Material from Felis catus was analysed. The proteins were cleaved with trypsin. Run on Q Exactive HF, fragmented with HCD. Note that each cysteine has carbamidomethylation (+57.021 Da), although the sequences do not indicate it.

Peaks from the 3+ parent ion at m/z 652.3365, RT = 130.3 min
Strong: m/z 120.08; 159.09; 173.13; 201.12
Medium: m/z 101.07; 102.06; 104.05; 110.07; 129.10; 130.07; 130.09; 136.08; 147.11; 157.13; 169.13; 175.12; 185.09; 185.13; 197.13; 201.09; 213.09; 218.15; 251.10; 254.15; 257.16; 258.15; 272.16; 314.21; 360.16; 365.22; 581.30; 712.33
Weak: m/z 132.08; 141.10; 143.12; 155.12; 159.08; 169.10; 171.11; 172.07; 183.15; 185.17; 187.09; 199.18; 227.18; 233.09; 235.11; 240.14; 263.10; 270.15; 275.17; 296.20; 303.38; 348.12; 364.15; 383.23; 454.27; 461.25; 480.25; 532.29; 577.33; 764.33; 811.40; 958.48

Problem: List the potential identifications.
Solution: SLLASLAEPDFVMTDFAK 99%

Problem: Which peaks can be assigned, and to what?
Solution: y1 (147.11); y2 (218.15); y3 (365.22); y4 (480.25); y5 (581.30); y6 (712.33); y7 (811.40); y8 (958.48); b2 (201.12); b3 (314.21); y1-H2O (129.10); y1-NH3 (130.09); b3-H2O (296.20); b5-H2O (454.27); a2 (173.13); internal-LAS-H2O (254.15); internal-LAS (272.16); internal-MTD (348.12); internal-PDF (360.16); internal-TDF (364.15); imm. E (102.06); imm. M (104.05); imm. F (120.08)

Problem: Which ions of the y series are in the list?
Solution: y1, y2, y3, y4, y5, y6, y7 and y8.